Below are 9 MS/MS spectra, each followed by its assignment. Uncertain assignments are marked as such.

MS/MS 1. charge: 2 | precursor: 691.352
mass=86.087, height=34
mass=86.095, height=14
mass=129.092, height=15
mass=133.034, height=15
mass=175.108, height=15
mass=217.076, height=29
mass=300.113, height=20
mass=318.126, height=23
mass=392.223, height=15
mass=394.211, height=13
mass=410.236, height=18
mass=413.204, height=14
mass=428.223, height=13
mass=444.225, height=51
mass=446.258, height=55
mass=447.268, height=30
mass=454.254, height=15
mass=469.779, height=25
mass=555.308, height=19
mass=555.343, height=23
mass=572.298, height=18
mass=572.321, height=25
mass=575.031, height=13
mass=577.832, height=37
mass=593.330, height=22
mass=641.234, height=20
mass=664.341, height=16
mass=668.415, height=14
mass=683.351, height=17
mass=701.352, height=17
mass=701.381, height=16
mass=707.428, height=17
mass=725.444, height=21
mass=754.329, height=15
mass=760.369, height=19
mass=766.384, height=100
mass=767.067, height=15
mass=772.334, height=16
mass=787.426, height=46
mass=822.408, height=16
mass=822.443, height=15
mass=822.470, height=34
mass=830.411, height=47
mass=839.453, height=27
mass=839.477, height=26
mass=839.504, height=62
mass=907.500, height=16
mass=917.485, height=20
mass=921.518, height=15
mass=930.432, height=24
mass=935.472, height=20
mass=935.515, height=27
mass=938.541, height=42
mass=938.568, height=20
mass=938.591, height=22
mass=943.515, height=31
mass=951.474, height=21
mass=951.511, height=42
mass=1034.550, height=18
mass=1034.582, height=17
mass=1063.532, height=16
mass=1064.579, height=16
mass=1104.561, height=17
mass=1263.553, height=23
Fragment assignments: nothing assigned
Peptide call: no reliable match

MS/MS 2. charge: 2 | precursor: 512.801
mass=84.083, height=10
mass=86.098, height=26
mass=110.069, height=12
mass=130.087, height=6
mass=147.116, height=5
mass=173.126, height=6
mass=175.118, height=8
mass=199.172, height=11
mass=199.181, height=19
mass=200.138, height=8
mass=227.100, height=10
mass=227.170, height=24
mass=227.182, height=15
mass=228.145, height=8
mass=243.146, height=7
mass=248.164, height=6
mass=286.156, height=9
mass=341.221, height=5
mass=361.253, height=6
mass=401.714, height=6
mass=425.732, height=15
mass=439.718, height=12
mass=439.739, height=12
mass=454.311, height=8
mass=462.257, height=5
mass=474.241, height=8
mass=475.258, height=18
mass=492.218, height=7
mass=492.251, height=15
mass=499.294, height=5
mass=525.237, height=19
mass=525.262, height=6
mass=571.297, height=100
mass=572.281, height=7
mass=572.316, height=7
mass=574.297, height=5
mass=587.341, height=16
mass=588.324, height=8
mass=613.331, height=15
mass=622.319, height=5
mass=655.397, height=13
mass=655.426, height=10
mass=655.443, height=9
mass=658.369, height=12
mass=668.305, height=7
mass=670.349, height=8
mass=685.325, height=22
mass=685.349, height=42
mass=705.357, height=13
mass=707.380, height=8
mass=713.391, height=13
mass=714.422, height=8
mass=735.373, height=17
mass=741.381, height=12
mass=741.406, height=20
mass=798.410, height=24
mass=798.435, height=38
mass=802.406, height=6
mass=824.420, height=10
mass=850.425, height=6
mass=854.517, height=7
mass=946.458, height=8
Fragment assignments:
86.098,immonium L/I
175.118,y1
199.181,a2
286.156,y5(2+)
341.221,int LLN
454.311,b4
474.241,y4
571.297,y5
668.305,y6-NH3
685.349,y6
798.410,y7
Peptide call: LLLNPGNQR, 70%

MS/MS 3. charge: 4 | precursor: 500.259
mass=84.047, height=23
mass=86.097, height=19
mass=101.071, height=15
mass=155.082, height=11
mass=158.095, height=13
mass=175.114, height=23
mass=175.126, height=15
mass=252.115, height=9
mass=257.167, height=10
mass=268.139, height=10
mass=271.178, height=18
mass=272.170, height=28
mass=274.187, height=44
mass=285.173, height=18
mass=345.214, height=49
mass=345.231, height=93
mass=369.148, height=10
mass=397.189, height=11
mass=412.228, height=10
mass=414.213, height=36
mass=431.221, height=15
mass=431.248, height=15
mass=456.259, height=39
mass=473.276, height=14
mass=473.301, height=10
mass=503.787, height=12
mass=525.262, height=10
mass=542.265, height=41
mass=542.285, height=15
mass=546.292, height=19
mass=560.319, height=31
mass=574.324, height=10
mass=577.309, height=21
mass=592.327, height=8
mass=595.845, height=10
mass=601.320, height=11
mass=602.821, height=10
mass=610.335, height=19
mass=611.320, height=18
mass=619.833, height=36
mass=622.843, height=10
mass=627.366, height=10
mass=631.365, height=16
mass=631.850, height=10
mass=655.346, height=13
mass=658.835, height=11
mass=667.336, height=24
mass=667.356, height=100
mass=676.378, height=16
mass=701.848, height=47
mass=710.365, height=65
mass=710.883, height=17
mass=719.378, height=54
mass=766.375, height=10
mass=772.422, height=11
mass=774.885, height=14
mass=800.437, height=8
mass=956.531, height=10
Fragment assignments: nothing assigned
Peptide call: unidentified

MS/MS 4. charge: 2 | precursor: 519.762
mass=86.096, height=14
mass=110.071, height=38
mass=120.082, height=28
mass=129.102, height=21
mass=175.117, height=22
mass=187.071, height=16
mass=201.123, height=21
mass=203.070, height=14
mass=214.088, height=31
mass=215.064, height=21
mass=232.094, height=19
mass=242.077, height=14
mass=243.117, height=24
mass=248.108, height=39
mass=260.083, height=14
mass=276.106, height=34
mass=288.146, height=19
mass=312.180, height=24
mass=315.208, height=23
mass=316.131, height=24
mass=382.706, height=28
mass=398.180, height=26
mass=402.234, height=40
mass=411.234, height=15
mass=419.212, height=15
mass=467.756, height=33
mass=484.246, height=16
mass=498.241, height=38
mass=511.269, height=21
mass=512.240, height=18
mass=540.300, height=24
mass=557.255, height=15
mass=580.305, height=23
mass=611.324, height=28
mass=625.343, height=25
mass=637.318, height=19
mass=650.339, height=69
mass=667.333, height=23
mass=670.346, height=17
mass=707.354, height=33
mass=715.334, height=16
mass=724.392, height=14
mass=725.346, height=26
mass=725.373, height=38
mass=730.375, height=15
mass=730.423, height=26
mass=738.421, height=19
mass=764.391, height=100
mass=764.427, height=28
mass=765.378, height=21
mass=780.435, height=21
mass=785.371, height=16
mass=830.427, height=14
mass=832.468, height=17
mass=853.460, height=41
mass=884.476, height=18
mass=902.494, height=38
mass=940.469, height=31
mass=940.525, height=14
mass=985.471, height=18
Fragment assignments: nothing assigned
Peptide call: unidentified

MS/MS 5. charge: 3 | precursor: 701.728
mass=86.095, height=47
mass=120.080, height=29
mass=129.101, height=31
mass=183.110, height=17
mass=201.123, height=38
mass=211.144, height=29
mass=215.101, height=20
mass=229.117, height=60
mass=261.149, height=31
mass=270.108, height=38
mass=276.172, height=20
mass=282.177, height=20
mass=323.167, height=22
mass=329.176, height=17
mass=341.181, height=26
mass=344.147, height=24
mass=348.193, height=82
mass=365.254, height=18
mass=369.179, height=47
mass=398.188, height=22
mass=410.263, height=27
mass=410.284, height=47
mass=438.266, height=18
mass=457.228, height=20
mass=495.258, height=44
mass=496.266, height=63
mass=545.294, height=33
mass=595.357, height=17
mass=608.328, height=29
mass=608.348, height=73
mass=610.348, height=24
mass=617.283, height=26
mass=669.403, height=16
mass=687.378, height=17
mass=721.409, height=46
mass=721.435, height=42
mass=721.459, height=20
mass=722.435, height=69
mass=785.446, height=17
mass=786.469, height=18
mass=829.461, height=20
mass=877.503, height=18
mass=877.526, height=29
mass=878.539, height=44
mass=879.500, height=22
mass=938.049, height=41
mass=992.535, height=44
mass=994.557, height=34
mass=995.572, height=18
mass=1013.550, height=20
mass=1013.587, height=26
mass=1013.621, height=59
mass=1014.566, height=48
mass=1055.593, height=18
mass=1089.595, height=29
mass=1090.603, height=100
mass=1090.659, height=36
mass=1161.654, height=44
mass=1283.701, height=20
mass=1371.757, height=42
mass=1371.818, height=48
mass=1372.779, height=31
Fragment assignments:
86.095,immonium L/I
120.080,immonium F
129.101,y1-H2O
201.123,a2
229.117,b2
270.108,int PDG
344.147,int DVE
348.193,y4
369.179,int PDGV
457.228,b4
495.258,y5
545.294,y11(2+)
608.348,y6
721.435,y7
722.435,y7 isotope
829.461,b7
877.503,y9
992.535,y10
995.572,b9-H2O
1013.550,b9
1089.595,y11
1090.603,y11 isotope
Peptide call: LDVEFKPLAPDGVLLFSGGK selected as M+1, 90%

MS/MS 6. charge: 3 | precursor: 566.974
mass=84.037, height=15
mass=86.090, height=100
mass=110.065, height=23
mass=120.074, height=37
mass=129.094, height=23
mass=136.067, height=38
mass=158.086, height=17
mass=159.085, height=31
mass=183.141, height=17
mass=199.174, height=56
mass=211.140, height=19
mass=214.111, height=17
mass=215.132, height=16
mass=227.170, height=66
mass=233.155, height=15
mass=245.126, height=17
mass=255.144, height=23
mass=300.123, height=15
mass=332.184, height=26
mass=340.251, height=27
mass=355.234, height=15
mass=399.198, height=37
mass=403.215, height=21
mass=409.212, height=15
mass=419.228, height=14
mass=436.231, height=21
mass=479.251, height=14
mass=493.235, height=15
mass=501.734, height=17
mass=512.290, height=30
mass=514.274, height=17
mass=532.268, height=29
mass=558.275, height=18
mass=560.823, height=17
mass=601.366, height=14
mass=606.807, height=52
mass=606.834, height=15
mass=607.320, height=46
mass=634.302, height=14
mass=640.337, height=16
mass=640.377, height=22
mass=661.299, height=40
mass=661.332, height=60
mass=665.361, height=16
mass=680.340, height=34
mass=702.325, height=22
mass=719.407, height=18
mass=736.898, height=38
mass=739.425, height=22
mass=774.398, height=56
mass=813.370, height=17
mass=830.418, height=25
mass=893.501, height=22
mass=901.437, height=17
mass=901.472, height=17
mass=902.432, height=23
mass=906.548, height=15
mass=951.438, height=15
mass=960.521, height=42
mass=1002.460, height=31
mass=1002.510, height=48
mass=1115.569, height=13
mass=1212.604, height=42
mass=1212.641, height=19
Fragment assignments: nothing assigned
Peptide call: unassigned

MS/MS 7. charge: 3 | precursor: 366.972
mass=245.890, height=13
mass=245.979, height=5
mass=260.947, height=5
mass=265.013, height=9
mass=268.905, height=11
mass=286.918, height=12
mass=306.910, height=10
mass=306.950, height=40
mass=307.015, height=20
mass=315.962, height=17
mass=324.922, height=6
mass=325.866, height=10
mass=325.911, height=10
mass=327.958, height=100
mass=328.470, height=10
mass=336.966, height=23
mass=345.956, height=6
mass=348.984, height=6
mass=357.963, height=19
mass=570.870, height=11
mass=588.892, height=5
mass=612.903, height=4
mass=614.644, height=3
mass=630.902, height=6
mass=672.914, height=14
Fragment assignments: nothing assigned
Peptide call: not identified

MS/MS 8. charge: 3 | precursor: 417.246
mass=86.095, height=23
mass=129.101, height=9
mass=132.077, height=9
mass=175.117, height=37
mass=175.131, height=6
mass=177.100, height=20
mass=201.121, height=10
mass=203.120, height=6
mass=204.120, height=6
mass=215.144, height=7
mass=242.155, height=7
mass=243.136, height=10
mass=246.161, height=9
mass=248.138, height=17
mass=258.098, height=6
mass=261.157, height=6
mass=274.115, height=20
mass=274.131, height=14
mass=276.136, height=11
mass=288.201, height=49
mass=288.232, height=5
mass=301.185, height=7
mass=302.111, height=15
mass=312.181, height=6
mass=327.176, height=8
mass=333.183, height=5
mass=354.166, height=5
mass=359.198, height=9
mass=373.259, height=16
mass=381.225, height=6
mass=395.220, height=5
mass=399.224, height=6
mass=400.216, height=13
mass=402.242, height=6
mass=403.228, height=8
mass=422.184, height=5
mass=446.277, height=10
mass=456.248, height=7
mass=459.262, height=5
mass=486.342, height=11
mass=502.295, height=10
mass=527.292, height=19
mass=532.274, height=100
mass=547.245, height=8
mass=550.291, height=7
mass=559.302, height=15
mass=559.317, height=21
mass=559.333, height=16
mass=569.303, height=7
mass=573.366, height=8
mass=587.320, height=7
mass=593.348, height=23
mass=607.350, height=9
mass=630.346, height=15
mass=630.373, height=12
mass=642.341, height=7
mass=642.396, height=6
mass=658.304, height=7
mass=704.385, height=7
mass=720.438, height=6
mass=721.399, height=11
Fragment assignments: nothing assigned
Peptide call: unassigned

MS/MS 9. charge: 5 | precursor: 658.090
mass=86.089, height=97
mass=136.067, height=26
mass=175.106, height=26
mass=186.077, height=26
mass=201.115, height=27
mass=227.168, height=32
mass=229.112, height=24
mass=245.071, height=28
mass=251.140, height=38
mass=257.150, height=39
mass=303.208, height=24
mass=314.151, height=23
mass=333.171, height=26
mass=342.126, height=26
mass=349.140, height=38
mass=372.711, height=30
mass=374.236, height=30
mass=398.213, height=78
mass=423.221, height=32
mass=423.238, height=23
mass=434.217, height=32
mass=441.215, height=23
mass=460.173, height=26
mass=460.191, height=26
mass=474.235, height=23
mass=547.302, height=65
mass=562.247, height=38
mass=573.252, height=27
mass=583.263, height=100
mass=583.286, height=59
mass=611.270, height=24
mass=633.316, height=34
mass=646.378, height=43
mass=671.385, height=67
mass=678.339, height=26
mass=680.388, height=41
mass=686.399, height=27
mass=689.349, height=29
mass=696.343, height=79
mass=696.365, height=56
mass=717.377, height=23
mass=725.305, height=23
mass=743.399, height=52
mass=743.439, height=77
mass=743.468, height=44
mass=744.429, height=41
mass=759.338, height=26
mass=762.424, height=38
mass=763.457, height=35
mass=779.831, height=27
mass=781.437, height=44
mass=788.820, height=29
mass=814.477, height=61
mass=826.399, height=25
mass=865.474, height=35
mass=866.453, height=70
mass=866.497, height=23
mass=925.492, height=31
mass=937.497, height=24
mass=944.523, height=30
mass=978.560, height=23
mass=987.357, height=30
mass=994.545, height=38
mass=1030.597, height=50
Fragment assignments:
423.238,y3
460.191,b4-NH3
583.263,y4
678.339,y5-H2O
696.343,y5
788.820,b14(2+)
866.453,y7
937.497,y8
Peptide call: QGYQLAEDGHTC[Carbamidomethyl]TDIDEC[Carbamidomethyl]AQGAGILC[Carbamidomethyl]TFR, 60%

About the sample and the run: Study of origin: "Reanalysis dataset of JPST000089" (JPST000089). The biological source of the sample is Homo sapiens. Proteins were proteolysed with trypsin. Recorded on TripleTOF 5600.